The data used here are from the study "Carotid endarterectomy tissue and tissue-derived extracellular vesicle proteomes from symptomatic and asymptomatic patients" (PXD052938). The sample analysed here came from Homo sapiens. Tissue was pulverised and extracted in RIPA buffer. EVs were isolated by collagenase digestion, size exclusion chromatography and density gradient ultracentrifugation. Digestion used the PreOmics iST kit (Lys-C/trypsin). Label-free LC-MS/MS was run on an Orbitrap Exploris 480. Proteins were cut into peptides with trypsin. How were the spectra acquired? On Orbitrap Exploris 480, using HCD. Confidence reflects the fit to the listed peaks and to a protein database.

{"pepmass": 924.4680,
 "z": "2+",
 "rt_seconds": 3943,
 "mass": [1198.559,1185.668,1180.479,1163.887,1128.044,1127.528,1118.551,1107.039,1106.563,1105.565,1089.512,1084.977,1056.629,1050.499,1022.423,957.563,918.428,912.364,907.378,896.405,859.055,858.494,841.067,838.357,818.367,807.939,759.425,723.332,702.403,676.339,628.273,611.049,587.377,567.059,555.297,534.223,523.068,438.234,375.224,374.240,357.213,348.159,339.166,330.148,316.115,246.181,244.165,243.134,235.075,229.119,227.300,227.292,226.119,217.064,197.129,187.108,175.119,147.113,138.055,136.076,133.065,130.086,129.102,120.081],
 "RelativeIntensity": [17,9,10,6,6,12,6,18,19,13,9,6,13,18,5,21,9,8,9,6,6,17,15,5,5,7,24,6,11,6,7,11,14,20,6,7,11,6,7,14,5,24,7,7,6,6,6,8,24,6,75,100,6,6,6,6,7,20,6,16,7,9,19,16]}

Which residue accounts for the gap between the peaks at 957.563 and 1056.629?
That is a gap of 99.066, so it matches valine (V) (residue mass 99.068).

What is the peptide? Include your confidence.
M[Oxidation]SIN[Deamidated]AEEVVVGDLVEVK
Certainty: 98%

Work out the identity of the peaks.
129.102 is y1-H2O, 130.086 is y1-NH3, 147.113 is y1, 217.064 is b2-H2O, 235.075 is b2, 246.181 is y2, 316.115 is internal N[Deamidated]AE, 330.148 is b3-H2O, 348.159 is b3, 357.213 is y3-H2O, 375.224 is y3, 534.223 is b5, 587.377 is y5, 702.403 is y6, 759.425 is y7, 858.494 is y8, 957.563 is y9, 1056.629 is y10, 1089.512 is b10, 1185.668 is y11